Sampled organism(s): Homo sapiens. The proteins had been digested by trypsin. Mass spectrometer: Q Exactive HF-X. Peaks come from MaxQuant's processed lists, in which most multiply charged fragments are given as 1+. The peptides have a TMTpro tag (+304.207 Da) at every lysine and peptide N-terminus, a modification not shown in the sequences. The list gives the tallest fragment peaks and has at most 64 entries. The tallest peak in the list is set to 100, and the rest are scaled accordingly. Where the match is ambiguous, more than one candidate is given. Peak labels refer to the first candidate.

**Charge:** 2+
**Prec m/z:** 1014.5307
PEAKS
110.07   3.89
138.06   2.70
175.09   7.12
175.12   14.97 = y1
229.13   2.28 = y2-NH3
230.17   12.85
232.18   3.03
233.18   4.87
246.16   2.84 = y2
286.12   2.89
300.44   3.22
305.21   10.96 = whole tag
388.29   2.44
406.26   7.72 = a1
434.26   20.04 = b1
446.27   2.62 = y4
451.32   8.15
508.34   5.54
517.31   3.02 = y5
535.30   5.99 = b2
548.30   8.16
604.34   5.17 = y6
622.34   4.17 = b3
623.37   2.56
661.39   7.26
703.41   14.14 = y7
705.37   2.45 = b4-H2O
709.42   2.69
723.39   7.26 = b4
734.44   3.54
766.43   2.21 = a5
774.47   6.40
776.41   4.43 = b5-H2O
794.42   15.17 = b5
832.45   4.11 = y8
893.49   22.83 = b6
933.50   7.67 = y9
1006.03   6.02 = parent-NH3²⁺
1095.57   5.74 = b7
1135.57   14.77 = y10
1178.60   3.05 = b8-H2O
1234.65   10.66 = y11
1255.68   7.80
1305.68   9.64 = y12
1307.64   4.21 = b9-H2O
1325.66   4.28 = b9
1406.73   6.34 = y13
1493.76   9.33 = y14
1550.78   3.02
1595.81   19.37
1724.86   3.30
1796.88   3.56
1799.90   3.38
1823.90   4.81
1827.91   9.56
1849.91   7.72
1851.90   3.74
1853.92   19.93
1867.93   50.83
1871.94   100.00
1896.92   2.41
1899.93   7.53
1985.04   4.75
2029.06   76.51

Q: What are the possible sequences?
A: ETSTAVW(ox)TEVSATVAR, 90%